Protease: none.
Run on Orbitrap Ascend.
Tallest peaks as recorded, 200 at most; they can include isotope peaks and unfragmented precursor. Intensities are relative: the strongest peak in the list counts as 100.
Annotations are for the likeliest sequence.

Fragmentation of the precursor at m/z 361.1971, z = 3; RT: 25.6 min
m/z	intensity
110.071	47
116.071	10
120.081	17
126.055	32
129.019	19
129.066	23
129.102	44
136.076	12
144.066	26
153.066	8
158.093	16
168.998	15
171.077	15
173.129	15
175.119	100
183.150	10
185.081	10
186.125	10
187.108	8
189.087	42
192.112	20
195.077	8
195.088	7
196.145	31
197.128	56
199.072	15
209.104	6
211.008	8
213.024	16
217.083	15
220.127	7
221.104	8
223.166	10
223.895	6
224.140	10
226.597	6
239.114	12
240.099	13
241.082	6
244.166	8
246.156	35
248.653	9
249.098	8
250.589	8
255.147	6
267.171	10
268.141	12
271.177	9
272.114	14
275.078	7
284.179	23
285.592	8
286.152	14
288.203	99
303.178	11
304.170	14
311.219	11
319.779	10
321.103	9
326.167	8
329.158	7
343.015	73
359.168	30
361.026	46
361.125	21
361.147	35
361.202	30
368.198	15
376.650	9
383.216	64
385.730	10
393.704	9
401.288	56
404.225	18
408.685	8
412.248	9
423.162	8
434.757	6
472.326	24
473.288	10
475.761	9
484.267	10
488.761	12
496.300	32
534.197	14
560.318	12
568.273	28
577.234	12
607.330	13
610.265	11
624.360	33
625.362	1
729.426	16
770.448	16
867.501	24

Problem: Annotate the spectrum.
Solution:
ion	m/z
y1+ +R	175.12
y2+ +A	246.16
y3+ +H	383.22
y3++	192.11
y4+ +I	496.30
y4++	248.65
y5+ +Q	624.36
y1-NH3+	158.09
y5-NH3+	607.33
y5-NH3++	304.17
y6-H2O++	368.20
b2-H2O+	224.14
b5-H2O+	568.27
imm(H)	110.07
y5+ isotope	625.36

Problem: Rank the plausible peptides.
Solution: QISEQIHAR
Reliability: 99%